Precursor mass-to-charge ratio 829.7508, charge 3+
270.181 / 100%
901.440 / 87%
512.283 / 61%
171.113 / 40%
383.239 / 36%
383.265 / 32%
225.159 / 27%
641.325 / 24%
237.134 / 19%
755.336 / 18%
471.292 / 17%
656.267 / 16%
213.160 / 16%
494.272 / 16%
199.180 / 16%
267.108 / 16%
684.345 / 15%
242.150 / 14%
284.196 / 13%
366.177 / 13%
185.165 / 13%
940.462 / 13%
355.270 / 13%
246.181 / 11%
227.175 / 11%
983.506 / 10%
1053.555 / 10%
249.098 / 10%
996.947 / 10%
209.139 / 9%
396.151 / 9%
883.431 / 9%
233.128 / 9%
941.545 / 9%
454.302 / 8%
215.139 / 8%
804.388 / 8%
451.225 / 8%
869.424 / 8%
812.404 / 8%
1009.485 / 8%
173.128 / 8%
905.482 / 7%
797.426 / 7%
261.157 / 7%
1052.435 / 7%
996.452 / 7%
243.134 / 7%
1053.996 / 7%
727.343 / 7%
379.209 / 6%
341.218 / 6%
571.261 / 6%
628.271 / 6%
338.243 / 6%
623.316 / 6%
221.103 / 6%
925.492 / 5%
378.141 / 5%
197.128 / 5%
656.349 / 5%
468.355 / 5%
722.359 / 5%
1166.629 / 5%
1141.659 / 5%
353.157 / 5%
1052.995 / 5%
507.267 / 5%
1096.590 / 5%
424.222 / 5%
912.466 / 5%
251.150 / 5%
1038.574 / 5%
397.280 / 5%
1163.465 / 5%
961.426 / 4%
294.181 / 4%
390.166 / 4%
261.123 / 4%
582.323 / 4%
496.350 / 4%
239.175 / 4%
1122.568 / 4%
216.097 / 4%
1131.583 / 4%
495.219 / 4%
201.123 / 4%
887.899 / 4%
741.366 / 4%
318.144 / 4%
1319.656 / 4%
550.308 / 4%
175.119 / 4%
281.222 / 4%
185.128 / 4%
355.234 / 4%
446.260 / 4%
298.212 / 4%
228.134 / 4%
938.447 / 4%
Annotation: {"y2 +VK": 246.181, "y3 +H": 383.239, "y4 +E": 512.283, "y5 +E": 641.325, "y6 +Y": 804.388, "y7 +P": 901.440, "y7(2+)": 451.225, "y8 +C[Trioxidation]": 1052.435, "y16(2+)": 996.452, "b2 +GL": 171.113, "b3 +V": 270.181, "b4 +L": 383.265, "b5 +I": 496.350, "b18(2+)": 1052.995, "y4-18": 494.272, "y5-18": 623.316, "y7-18": 883.431, "y9-17": 1163.465, "a4": 355.270, "a5": 468.355, "int. IA": 185.128, "int. LV-28": 185.165, "int. LI-28": 199.180, "int. HV-28": 209.139, "int. LV": 213.160, "int. SQ": 216.097, "int. LI": 227.175, "int. PY-28": 233.128, "int. HV": 237.134, "int. LQ": 242.150, "int. EH-18": 249.098, "int. HL": 251.150, "int. PY": 261.123, "int. EH": 267.108, "int. LIA": 298.212, "int. SQH": 353.157, "int. EHV": 366.177, "int. EEH-18": 378.141, "int. QHL": 379.209, "int. PYE": 390.166, "int. EEH": 396.151, "int. VLIA": 397.280, "int. EEHV": 495.219, "int. QHLQ": 507.267, "int. PYEEH": 656.267, "int. PYEEHV": 755.336, "y16(2+) isotope": 996.947}
Likeliest peptide: GLVLIAFSQHLQQC[Trioxidation]PYEEHVK
Probability: 0.90
Chemical formula: C111H171N29O34S; Calculated mass: 2486.2264 Da; Precursor mass error: +1.7 ppm; Share of listed intensity explained: 67%; Observed mass: 2486.231 Da; Residues the ladder does not order: G1-L2, A6-Q13, V20-K21

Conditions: Digestion enzyme: trypsin. How were the spectra acquired? On Q Exactive, using HCD.